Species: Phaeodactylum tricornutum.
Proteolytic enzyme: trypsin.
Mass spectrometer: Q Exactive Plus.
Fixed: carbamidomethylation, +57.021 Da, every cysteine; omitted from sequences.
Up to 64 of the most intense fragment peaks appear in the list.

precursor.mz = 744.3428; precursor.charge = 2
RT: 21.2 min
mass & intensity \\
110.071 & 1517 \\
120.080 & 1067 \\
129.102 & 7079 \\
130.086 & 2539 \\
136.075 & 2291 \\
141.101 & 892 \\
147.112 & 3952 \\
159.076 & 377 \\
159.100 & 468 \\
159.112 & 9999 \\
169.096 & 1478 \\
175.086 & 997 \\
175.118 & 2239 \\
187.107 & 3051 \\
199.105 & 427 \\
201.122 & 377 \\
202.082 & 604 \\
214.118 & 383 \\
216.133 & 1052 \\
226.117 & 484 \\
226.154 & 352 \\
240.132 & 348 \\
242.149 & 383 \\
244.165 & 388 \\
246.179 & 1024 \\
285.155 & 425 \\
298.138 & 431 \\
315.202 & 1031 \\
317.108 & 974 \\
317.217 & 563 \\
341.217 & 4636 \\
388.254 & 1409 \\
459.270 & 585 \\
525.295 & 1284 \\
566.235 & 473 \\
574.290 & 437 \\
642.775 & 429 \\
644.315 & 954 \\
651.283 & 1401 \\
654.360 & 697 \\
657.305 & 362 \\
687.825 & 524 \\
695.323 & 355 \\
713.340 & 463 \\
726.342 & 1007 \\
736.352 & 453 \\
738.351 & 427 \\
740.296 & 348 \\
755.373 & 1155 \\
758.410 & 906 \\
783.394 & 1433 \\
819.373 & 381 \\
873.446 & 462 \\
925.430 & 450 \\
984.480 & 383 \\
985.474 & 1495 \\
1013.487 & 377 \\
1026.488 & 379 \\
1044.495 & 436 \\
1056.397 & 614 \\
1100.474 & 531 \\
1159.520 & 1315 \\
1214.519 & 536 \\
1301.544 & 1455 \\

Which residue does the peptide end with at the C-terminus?
Lysine (K).

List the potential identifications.
SVSNDW(ox)EEHAAVK
Chance of being right: 0.90

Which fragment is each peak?
  159.112 a2
  129.102 y1-H2O
  147.112 y1
  187.107 b2
  130.086 y1-NH3
  110.071 H immonium
  985.474 y8
  169.096 b2-H2O
  783.394 y7
  388.254 y4
  651.283 y11^2
  246.179 y2
  317.108 internal-SND
  654.360 y6
  202.082 internal-SN
  317.217 y3
  1214.519 y10
  642.775 y11-NH3^2
  242.149 internal-AAV

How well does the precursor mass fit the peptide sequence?
The calculated value is m/z 744.3417, and the resulting error is +1.5 ppm.